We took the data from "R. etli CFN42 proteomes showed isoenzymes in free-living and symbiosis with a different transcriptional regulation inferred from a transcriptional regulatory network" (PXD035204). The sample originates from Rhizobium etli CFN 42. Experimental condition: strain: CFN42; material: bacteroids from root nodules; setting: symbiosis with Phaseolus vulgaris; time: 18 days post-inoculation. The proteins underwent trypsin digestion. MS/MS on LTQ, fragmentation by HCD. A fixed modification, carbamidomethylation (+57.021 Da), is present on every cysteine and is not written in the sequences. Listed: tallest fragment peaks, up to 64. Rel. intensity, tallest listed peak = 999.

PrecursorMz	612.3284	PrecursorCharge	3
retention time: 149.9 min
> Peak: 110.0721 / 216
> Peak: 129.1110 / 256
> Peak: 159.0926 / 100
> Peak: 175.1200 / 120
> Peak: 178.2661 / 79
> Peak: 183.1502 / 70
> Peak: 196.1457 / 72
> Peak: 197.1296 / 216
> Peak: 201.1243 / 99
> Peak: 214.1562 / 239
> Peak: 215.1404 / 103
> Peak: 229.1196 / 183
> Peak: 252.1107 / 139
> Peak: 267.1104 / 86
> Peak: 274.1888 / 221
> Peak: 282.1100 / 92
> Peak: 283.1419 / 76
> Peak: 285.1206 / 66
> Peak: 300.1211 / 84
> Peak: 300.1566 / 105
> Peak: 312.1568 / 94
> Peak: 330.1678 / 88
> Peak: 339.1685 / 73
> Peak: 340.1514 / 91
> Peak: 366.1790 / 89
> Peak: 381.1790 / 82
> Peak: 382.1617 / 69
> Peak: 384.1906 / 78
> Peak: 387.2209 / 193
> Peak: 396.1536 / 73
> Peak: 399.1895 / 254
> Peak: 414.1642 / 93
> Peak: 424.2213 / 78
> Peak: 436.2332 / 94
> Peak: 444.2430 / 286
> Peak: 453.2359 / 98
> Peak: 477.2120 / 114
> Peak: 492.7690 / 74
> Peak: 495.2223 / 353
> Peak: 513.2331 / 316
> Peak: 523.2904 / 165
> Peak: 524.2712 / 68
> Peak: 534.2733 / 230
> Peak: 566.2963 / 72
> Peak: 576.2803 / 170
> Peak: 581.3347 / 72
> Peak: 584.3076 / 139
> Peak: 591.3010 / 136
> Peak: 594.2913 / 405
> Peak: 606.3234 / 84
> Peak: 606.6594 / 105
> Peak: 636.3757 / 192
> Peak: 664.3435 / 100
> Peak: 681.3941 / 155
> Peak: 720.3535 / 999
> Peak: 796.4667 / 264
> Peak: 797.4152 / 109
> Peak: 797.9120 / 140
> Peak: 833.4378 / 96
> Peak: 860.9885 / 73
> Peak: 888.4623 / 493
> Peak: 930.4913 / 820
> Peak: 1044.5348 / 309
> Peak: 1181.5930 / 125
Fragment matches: 175.1200 y1, 274.1888 y2, 534.2733 y4, 720.3535 y5, 833.4378 y6, 930.4913 y7, 1044.5348 y8, 1181.5930 y9, 591.3010 y9^2, 797.4152 y13^2, 339.1685 b3-18, 340.1514 b3-17, 453.2359 b4-17, 523.2904 b5-18, 524.2712 b5-17, 636.3757 b6-18, 387.2209 b7-18^2, 888.4623 b8-17, 444.2430 b8-18^2, 492.7690 b9-18^2, 214.1562 a2, 606.3234 prec-18^3, 606.6594 prec-17^3, 201.1243 ID-28 internal, 229.1196 ID internal, 252.1107 HN internal, 300.1566 DLA internal, 436.2332 AIHN internal, 110.0721 immonium H, 159.0926 immonium W, 797.9120 y13^2 iso1
Assignment: QIDLAIHNPIWMEVR
Confidence in the match: very strong
Other candidates: none
PTMs: none | Bond coverage: 9 of 14 | Protein match: Nitrogenase iron-molybdenum cofactor biosynthesis protein NifE (RHE_PD00199, Q8KL98) | Species: Rhizobium etli | Neutral mass: 1833.963 Da